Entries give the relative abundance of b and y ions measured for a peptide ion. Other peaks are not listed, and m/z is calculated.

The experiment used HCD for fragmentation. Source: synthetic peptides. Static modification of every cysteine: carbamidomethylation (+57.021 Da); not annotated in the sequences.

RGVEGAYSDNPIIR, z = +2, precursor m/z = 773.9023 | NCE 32
175.119, 32 y_1 / 288.203, 4 y_2 / 442.241, 18 b_4 / 498.340, 12 y_4 / 525.236, 8 b_10^2+
570.299, 3 b_6 / 573.762, 7 b_11^2+ / 612.383, 100 y_5 / 727.410, 3 y_6 / 733.363, 4 b_7
814.442, 3 y_7 / 820.395, 3 b_8 / 935.422, 100 b_9 / 977.505, 4 y_8 / 1049.465, 39 b_10
1105.564, 19 y_10 / 1234.606, 3 y_11 / 1259.601, 8 b_12 / 1333.675, 1 y_12 / 1372.686, 11 b_13
1390.696, 8 y_13

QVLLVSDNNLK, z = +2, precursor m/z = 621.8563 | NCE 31
147.113, 6 y_1 / 228.134, 44 b_2 / 260.197, 5 y_2 / 341.218, 29 b_3 / 374.240, 6 y_3
454.302, 7 b_4 / 488.283, 19 y_4 / 553.371, 1 b_5 / 603.310, 14 y_5 / 690.342, 100 y_6
789.410, 92 y_7 / 869.473, 3 b_8 / 902.494, 56 y_8 / 1015.578, 75 y_9 / 1114.647, 3 y_10

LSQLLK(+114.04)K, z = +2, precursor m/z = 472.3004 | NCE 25
147.113, 27 y_1 / 201.123, 44 b_2 / 329.182, 29 b_3 / 372.242, 41 y_5^2+ / 389.251, 38 y_2
415.758, 49 y_6^2+ / 442.266, 27 b_4 / 502.335, 81 y_3 / 555.350, 5 b_5 / 615.419, 100 y_4
743.477, 68 y_5 / 830.509, 83 y_6

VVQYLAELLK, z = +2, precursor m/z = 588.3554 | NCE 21
147.113, 11 y_1 / 199.144, 54 b_2 / 260.197, 5 y_2 / 327.203, 43 b_3 / 373.281, 6 y_3
489.287, 79 y_8^2+ / 490.266, 11 b_4 / 502.324, 13 y_4 / 538.821, 12 y_9^2+ / 573.361, 28 y_5
603.350, 10 b_5 / 674.387, 5 b_6 / 686.445, 26 y_6 / 803.430, 3 b_7 / 849.508, 72 y_7
916.514, 6 b_8 / 977.567, 100 y_8 / 1029.598, 6 b_9 / 1076.635, 5 y_9

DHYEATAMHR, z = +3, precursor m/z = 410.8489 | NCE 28
156.593, 10 y_2^2+ / 175.119, 35 y_1 / 222.113, 21 y_3^2+ / 253.093, 66 b_2 / 257.631, 22 y_4^2+
273.103, 3 b_4^2+ / 308.155, 15 y_5^2+ / 312.178, 65 y_2 / 343.674, 5 y_6^2+ / 359.146, 4 b_6^2+
408.195, 4 y_7^2+ / 416.156, 25 b_3 / 443.218, 100 y_3 / 489.727, 11 y_8^2+ / 514.255, 90 y_4
528.714, 2 b_9^2+ / 545.199, 45 b_4 / 558.256, 2 y_9^2+ / 615.303, 27 y_5 / 616.236, 47 b_5
686.340, 23 y_6 / 717.284, 17 b_6 / 788.321, 6 b_7 / 815.383, 6 y_7

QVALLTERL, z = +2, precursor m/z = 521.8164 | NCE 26
228.134, 22 b_2 / 288.203, 4 y_2 / 299.171, 12 b_3 / 316.192, 2 y_5^2+ / 372.734, 2 y_6^2+
408.253, 2 y_7^2+ / 412.255, 4 b_4 / 417.246, 10 y_3 / 456.269, 9 b_8^2+ / 518.293, 78 y_4
525.340, 2 b_5 / 631.377, 91 y_5 / 744.461, 32 y_6 / 815.499, 100 y_7 / 914.567, 4 y_8

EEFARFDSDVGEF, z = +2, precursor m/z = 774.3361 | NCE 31
166.086, 3 y_1 / 259.092, 100 b_2 / 406.161, 38 b_3 / 477.198, 11 b_4 / 536.241, 3 y_9^2+
1071.474, 83 y_9 / 1097.453, 3 b_9 / 1142.511, 43 y_10 / 1289.580, 19 y_11

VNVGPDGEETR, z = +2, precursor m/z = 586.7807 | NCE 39
175.119, 17 y_1 / 214.119, 100 b_2 / 276.167, 15 y_2 / 313.187, 4 b_3 / 402.180, 15 y_7^2+
405.209, 13 y_3 / 430.691, 4 y_8^2+ / 534.252, 4 y_4 / 591.273, 78 y_5 / 706.300, 25 y_6
803.353, 43 y_7 / 860.374, 86 y_8 / 959.443, 25 y_9 / 1073.486, 4 y_10

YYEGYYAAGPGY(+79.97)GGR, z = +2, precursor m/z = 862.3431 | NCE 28
175.119, 4 y_1 / 232.140, 2 y_2 / 289.162, 10 y_3 / 327.134, 31 b_2 / 456.177, 11 b_3
513.198, 19 b_4 / 524.716, 2 y_10^2+ / 532.192, 4 y_4 / 589.213, 5 y_5 / 676.261, 10 b_5
686.266, 44 y_6 / 699.280, 2 y_13^2+ / 743.287, 100 y_7 / 780.811, 3 y_14^2+ / 814.324, 71 y_8
839.325, 4 b_6 / 885.361, 72 y_9 / 910.362, 3 b_7 / 981.399, 3 b_8 / 1048.425, 67 y_10
1211.488, 11 y_11 / 1268.510, 29 y_12 / 1397.552, 10 y_13

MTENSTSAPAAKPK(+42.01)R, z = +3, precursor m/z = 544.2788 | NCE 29
175.119, 3 y_1 / 233.095, 29 b_2 / 362.138, 3 b_3 / 405.253, 41 y_7^2+ / 440.772, 23 y_8^2+
442.277, 35 y_3 / 476.181, 4 b_4 / 484.288, 47 y_9^2+ / 534.812, 52 y_10^2+ / 570.372, 10 y_4
578.328, 44 y_11^2+ / 635.349, 80 y_12^2+ / 641.409, 9 y_5 / 699.870, 100 y_13^2+ / 712.446, 3 y_6
750.394, 60 y_14^2+ / 809.499, 71 y_7 / 880.536, 5 y_8 / 967.568, 15 y_9 / 1155.648, 4 y_11